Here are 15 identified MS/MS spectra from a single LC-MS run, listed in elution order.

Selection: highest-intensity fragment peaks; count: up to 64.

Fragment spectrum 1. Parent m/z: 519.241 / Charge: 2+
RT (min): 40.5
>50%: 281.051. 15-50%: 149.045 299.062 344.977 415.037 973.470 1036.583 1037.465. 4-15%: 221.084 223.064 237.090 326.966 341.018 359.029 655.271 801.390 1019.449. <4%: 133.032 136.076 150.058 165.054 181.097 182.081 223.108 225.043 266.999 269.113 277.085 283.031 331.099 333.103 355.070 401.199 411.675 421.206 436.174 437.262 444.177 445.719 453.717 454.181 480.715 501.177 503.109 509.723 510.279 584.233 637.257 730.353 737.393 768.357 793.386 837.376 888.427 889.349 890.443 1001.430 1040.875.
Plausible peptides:
1. M(ox)PSRELASM | 0.90
PTMs: oxidation on M1 | Chemical formula: C41H72N12O15S2 | Protein: Rho-related BTB domain-containing protein 3 (RHOBTB3, O94955)
Peak annotations:
150.058	y1
237.090	y2
421.206	y4
793.386	y7
890.443	y8
445.719	y8++
730.353	b6
801.390	b7
401.199	b7++
888.427	b8
181.097	b2-CH4SO
737.393	b7-CH4SO

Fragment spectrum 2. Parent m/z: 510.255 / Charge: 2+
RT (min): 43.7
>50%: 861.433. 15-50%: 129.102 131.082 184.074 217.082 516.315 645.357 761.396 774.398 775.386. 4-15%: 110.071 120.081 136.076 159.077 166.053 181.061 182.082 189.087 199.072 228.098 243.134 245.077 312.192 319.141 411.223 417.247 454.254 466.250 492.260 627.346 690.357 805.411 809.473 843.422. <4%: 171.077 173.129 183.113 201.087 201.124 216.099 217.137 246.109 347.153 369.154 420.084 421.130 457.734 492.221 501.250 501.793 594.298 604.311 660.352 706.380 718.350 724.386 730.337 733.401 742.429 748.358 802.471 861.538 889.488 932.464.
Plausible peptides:
1. SASEEVREL | 0.99
PTMs: none | Chemical formula: C41H70N12O18 | Protein: Calcineurin B homologous protein 3 (TESC, Q96BS2)
Peak annotations:
417.247	y3
516.315	y4
645.357	y5
774.398	y6
861.433	y7
932.464	y8
159.077	b2
246.109	b3
243.134	y2-H2O
627.346	y5-H2O
843.422	y7-H2O
457.734	y8-H2O++
228.098	b3-H2O
131.082	a2
501.250	p-H2O++
189.087	internal SE-CO
199.072	internal SE-H2O
217.082	internal SE

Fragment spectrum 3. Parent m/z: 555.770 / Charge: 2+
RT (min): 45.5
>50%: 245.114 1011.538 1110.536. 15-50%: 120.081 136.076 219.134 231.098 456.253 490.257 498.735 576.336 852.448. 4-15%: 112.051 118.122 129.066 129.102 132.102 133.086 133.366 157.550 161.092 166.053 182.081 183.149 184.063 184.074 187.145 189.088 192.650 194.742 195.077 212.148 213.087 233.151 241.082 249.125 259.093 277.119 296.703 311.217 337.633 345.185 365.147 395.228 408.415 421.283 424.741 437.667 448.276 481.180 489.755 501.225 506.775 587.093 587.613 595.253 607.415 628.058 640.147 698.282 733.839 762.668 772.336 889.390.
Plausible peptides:
1. EEFEQKTSI | 0.99
PTMs: none | Chemical formula: C48H75N11O19 | Protein: Pappalysin-1 (PAPPA, Q13219)
Peak annotations:
132.102	y1
219.134	y2
448.276	y4
576.336	y5
852.448	y7
259.093	b2
241.082	b2-H2O
231.098	a2
1110.536	p
120.081	imm. F

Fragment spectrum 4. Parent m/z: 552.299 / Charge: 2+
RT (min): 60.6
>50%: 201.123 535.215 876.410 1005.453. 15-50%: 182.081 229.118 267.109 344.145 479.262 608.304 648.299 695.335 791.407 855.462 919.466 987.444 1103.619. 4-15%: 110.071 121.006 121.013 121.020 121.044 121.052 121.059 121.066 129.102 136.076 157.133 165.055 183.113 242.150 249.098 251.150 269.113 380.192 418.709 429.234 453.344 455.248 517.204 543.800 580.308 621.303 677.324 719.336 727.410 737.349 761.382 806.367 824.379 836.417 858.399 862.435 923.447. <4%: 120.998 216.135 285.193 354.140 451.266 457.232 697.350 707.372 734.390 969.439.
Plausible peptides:
1. ALGAGIERM(ox)GL | 0.90
PTMs: oxidation on M9 | Chemical formula: C46H82N14O15S | Protein: Heterogeneous nuclear ribonucleoprotein M (HNRNPM, P52272)
Peak annotations:
621.303	y5
734.390	y6
791.407	y7
919.466	y9
242.150	b3
727.410	y7-CH4SO
855.462	y9-CH4SO
157.133	a2
Probably mixed in: VEDIIHESY, 2+, precursor 552.76. Ions: y1 182.081, b2 229.118, y2 269.113, b3 344.145, b4 457.232, y4 535.215, y5 648.299, b6 707.372, y6 761.382, b7 836.417, y7 876.410, b8 923.447, y8 1005.453

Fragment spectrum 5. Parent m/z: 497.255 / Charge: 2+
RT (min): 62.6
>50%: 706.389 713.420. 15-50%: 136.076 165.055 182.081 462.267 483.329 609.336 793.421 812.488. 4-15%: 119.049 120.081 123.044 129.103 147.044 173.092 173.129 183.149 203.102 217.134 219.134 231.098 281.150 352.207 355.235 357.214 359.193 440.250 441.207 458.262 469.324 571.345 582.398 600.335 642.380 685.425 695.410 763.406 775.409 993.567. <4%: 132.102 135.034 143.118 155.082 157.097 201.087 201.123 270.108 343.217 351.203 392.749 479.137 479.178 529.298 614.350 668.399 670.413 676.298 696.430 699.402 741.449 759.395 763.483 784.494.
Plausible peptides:
1. EASPFSRSL | 0.99
PTMs: none | Chemical formula: C43H68N12O15 | Protein: Inositol-pentakisphosphate 2-kinase (IPPK, Q9H8X2)
Peak annotations:
132.102	y1
219.134	y2
462.267	y4
609.336	y5
706.389	y6
793.421	y7
201.087	b2
201.123	y2-H2O
775.409	y7-H2O
270.108	b3-H2O
173.092	a2
120.081	imm. F

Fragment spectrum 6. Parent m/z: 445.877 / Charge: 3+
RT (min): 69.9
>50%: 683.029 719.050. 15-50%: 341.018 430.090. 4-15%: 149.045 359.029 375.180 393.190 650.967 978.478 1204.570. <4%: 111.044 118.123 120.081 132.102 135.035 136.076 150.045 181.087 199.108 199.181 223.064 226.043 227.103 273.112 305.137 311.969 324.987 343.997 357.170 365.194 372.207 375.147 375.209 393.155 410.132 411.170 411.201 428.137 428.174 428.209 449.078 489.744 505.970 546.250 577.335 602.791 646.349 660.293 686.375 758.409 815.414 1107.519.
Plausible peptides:
1. MPEYENFRHL | 0.90
PTMs: none | Chemical formula: C60H86N16O17S | Protein: Protein transport protein Sec23A (SEC23A, Q15436)
Peak annotations:
132.102	y1
686.375	y5
815.414	y6
978.478	y7
489.744	y7++
1107.519	y8
1204.570	y9
602.791	y9++
120.081	imm. F
136.076	imm. Y

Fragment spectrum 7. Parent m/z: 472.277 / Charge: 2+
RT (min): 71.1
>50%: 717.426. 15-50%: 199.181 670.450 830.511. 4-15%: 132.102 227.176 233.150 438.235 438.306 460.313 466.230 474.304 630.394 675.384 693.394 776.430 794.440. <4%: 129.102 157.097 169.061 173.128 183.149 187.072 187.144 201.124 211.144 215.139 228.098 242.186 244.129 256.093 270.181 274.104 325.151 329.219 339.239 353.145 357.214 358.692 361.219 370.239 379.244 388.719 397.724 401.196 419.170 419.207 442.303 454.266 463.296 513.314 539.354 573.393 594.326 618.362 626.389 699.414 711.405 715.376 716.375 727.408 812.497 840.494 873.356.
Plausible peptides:
1. EGSPIKVTL | 0.99
PTMs: none | Chemical formula: C42H74N10O14 | Protein: Nucleophosmin (NPM1, P06748)
Peak annotations:
132.102	y1
233.150	y2
460.313	y4
573.393	y5
670.450	y6
379.244	y7++
187.072	b2
274.104	b3
711.405	b7
215.139	y2-H2O
442.303	y4-H2O
370.239	y7-H2O++
169.061	b2-H2O
256.093	b3-H2O
353.145	b4-H2O
466.230	b5-H2O
594.326	b6-H2O
693.394	b7-H2O
794.440	b8-H2O
397.724	b8-H2O++
329.219	internal KVT
339.239	internal PIK
438.306	internal PIKV
539.354	internal PIKVT

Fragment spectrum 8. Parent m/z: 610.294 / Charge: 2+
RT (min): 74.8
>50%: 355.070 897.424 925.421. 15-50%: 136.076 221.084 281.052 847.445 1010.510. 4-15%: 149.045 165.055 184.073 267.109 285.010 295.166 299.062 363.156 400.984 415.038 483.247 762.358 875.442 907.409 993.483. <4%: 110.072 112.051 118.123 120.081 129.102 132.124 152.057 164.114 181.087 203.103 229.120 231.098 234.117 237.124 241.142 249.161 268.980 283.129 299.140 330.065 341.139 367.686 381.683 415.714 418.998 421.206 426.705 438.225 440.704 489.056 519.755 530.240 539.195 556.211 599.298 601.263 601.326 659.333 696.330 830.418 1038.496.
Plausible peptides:
1. HEKGFYYIY | 0.98
PTMs: none | Chemical formula: C61H78N12O15 | Protein: Tumor necrosis factor ligand superfamily member 10 (TNFSF10, P50591)
Peak annotations:
295.166	y2
267.109	b2
599.298	b5
762.358	b6
381.683	b6++
925.421	b7
1038.496	b8
519.755	b8++
907.409	b7-H2O
897.424	a7
1010.510	a8
110.072	imm. H
120.081	imm. F
136.076	imm. Y

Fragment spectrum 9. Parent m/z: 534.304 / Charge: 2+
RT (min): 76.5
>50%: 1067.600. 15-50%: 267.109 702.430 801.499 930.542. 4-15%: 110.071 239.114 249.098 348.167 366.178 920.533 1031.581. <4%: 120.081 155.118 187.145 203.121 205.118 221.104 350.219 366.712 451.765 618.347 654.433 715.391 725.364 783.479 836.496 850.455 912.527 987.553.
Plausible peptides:
1. HEVPLRIGF | 0.99
PTMs: none | Chemical formula: C50H78N14O12 | Protein: UDP-glucose:glycoprotein glucosyltransferase 2 (UGGT2, Q9NYU1)
Peak annotations:
702.430	y6
801.499	y7
930.542	y8
267.109	b2
366.178	b3
366.712	b6++
451.765	b8++
912.527	y8-H2O
249.098	b2-H2O
348.167	b3-H2O
715.391	b6-NH3
239.114	a2
1067.600	p
110.071	imm. H
120.081	imm. F

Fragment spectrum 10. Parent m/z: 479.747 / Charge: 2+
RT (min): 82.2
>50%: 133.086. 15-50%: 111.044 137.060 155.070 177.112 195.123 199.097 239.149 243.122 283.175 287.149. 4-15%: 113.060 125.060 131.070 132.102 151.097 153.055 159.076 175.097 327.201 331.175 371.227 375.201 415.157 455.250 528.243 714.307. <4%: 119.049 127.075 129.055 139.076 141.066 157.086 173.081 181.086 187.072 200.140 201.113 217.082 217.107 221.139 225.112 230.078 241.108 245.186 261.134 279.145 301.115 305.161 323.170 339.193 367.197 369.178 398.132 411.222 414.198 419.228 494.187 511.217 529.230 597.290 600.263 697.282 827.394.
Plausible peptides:
1. DAINDANLL | 0.85
2. GESASPANIL | 0.05
PTMs: none | Chemical formula: C40H67N11O16 | Protein: Farnesyl pyrophosphate synthase (FDPS, P14324)
Peak annotations, taking the likeliest candidate:
132.102	y1
245.186	y2
187.072	b2
414.198	b4
529.230	b5
600.263	b6
714.307	b7
827.394	b8
511.217	b5-H2O
697.282	b7-NH3
159.076	a2

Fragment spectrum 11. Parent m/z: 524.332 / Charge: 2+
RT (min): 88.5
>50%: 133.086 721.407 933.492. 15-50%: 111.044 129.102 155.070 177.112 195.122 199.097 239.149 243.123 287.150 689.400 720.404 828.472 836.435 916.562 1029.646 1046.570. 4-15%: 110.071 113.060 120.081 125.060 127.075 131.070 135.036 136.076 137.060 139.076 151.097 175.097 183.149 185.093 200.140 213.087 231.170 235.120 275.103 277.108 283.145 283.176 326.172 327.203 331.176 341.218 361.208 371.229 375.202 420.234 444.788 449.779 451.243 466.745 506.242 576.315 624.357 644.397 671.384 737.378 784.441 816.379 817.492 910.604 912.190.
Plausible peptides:
1. HPDLLIKVL | 0.90
PTMs: none | Chemical formula: C50H86N12O12 | Protein: Terminal uridylyltransferase 4 (TUT4, Q5TAX3)
Peak annotations:
231.170	y2
910.604	y8
235.120	b2
576.315	b5
689.400	b6
817.492	b7
916.562	b8
671.384	b6-H2O
449.779	b8-H2O++
110.071	imm. H

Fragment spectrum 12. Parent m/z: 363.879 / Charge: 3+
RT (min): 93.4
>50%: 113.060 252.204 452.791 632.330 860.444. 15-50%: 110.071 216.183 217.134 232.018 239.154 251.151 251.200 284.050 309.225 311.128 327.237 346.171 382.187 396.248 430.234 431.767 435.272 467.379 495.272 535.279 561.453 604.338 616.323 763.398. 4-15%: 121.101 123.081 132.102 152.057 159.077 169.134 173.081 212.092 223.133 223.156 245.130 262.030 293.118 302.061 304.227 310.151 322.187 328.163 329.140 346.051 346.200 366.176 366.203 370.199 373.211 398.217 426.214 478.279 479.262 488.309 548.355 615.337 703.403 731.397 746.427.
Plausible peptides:
1. VPFHLHINL | 0.85
PTMs: none | Chemical formula: C53H80N14O11
Peak annotations:
132.102	y1
746.427	y6
731.397	b6
366.203	b6++
478.279	y4-H2O
479.262	y4-NH3
169.134	a2
703.403	a6
110.071	imm. H

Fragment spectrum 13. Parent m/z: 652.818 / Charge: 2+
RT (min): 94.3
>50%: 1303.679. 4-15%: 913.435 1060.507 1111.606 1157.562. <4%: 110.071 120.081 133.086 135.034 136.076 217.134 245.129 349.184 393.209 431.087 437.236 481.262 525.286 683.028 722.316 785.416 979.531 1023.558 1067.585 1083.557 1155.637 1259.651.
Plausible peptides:
1. FPFSQDINSHL | 0.90
PTMs: none | Chemical formula: C60H85N15O18 | Protein: Protein ARMCX6 (ARMCX6, Q7L4S7)
Peak annotations:
913.435	y8
1060.507	y9
1157.562	y10
245.129	b2
722.316	b6
217.134	a2
110.071	imm. H
120.081	imm. F

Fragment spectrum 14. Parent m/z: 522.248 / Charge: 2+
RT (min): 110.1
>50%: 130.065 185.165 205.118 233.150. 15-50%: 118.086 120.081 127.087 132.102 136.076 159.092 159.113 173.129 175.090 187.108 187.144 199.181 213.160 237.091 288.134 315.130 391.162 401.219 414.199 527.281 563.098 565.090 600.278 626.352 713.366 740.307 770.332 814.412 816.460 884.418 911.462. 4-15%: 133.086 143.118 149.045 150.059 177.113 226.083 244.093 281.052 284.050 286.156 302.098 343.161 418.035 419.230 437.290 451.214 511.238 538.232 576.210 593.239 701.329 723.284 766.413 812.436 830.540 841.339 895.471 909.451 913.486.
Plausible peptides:
1. AMFENFVSV | 0.85
PTMs: none | Chemical formula: C48H70N10O14S
Peak annotations:
118.086	y1
205.118	y2
593.239	b5
740.307	b6
187.108	y2-H2O
576.210	b5-NH3
723.284	b6-NH3
175.090	a2
120.081	imm. F

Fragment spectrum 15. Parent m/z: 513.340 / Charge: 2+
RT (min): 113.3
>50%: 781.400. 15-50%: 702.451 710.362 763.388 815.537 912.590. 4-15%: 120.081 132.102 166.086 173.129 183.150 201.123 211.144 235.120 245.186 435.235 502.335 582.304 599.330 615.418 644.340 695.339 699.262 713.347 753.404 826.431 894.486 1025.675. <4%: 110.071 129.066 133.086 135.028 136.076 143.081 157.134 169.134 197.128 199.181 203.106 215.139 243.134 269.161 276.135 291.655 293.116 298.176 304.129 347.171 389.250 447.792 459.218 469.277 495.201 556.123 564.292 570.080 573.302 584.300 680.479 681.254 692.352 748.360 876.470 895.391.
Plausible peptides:
1. LPISLLTRL | 0.99
PTMs: none | Chemical formula: C48H88N12O12 | Protein: Serine/threonine-protein kinase 36 (STK36, Q9NRP7)
Peak annotations:
132.102	y1
389.250	y3
502.335	y4
615.418	y5
702.451	y6
815.537	y7
912.590	y8
211.144	b2
447.792	b8++
183.150	a2
1025.675	p
298.176	internal PIS

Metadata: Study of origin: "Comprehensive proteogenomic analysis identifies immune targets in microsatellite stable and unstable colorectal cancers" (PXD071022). Sample origin: Homo sapiens. There was no protease digestion in this experiment. Measurements were performed with Orbitrap Ascend as the instrument.